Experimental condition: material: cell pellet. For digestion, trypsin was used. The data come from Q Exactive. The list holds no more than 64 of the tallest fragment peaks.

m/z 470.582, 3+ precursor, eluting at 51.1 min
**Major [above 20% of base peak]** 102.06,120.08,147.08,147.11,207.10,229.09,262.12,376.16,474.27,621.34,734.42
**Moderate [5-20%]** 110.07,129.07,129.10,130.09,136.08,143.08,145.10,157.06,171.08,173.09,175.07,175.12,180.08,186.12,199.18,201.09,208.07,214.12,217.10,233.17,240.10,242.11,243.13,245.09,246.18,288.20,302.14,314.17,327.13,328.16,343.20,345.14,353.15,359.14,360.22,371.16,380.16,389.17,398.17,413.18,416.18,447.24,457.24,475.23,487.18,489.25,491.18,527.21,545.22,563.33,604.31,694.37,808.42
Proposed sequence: SSSTAELIFNNVK
Probability correct: 0.99
Alternatives: -
Formula: C61H100N16O22 | Theoretical neutral mass: 1408.7198 Da | Matched intensity: 68% | Bond coverage: 7 of 12 | Protein match: Cyclohex-1-ene-1-carbonyl-CoA dehydrogenase (FUT82_13575, A0A0B7GZ80) | Protein positions: 206-218 | Precursor neutral mass: 1408.724 Da | Order not fixed by the main ion series: S3-L7
Explained peaks: 102.06 (immonium E) | 120.08 (immonium F) | 129.10 (y1-H2O) | 130.09 (y1-NH3) | 145.10 (int(TA-CO)) | 147.08 (a2) | 147.11 (y1) | 157.06 (b2-H2O) | 173.09 (int(TA)) | 175.07 (b2) | 186.12 (int(NV-CO)) | 201.09 (int(AE)) | 214.12 (int(NV)) | 229.09 (int(NN)) | 243.13 (int(EL)) | 246.18 (y2) | 262.12 (int(FN)) | 302.14 (int(TAE)) | 314.17 (int(AEL)) | 328.16 (int(NNV)) | 343.20 (y3-NH3) | 345.14 (b4-H2O) | 360.22 (y3) | 376.16 (int(FNN)) | 389.17 (int(STAE)) | 416.18 (b5-H2O) | 457.24 (y4-NH3) | 474.27 (y4) | 489.25 (int(IFNN)) | 545.22 (b6-H2O) | 604.31 (y5-NH3) | 621.34 (y5) | 734.42 (y6)